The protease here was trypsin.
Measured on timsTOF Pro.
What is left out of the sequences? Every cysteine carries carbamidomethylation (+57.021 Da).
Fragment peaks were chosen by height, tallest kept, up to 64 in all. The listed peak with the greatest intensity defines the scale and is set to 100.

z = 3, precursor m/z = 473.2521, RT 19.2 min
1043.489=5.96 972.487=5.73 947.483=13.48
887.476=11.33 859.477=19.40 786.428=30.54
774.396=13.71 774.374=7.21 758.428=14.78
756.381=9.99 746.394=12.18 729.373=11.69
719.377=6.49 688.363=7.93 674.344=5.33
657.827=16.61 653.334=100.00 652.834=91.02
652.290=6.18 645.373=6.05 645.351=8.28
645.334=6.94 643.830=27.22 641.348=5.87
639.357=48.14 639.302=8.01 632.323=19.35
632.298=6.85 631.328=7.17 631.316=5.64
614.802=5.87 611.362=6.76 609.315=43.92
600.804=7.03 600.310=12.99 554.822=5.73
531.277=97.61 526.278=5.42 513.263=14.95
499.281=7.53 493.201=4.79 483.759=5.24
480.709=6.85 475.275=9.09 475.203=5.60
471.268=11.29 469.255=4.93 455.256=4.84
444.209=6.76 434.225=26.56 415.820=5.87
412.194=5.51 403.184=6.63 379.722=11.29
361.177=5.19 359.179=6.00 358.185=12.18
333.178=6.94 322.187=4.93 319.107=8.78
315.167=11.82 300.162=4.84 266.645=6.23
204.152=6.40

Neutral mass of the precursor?
A neutral mass of 1416.734 Da follows from (m/z − 1.00728) × 3.

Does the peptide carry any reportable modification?
Negative.

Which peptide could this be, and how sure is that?
#1 LSNRPAFTPTEGK	99%

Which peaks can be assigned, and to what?
m/z 653.334: y12++ isotope
m/z 531.277: y5+
m/z 652.834: y12++
m/z 639.357: b6+
m/z 609.315: y11++
m/z 786.428: b7+
m/z 643.830: y12-H2O++
m/z 434.225: y4+
m/z 859.477: a8+
m/z 632.323: y6+
m/z 513.263: y5-H2O+
m/z 758.428: a7+
m/z 947.483: y9+
m/z 600.310: y11-H2O++
m/z 358.185: internal-SNR
m/z 315.167: b3+
m/z 887.476: b8+
m/z 471.268: b4+
m/z 600.804: y11-NH3++
m/z 333.178: y3+
m/z 611.362: a6+
m/z 483.759: b9-H2O++

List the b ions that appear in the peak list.
b3, b4, b6, b7 and b8.

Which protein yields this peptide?
Uncharacterized protein (XAT740_LOCUS13639, A0A814HG20, Adineta ricciae), residues 374 to 386 (other genes whose proteins hold it: 8).

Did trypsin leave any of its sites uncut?
It has none.

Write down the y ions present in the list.
y3, y4, y5, y6, y9, y11 and y12.